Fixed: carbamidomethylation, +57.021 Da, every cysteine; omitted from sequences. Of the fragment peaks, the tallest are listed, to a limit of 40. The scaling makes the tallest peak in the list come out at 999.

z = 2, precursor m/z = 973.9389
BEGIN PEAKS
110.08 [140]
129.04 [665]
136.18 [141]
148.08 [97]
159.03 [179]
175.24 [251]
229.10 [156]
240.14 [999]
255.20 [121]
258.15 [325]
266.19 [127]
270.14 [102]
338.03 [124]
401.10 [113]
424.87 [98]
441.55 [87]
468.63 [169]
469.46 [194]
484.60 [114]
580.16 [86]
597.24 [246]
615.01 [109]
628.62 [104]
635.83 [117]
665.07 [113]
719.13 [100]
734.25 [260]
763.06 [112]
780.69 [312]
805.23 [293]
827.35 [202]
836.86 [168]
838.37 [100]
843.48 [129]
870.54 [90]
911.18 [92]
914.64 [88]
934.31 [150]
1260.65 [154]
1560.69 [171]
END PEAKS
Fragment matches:
- y1 +R, 175.24
- y2 +Y, 338.03
- y4 +QM, 597.24
- y5 +H, 734.25
- y6 +A, 805.23
- y7 +E, 934.31
- y9 +YY, 1260.65
- y12 +KGD, 1560.69
- y12^2, 780.69
- b2 +AS, 159.03
- b3 +V, 258.15
- y4-NH3, 580.16
- b3-H2O, 240.14
- H immonium, 110.08
- Y immonium, 136.18
Candidate: ASVEKGDYYEAHQMYR (prob. 99%)
Modifications: none | Chemical formula: C85H123N23O28S | Calculated mass: 1945.8629 Da | Intensity explained: 52% | Bond coverage: 10 of 15 | Order not fixed by the main ion series: A1-S2, K5-D7, Q13-M14

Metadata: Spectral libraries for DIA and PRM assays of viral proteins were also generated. Digest: trypsin. Source instrument: Orbitrap Fusion Lumos. Low-resolution MS/MS; allow 0.5 m/z on fragment masses.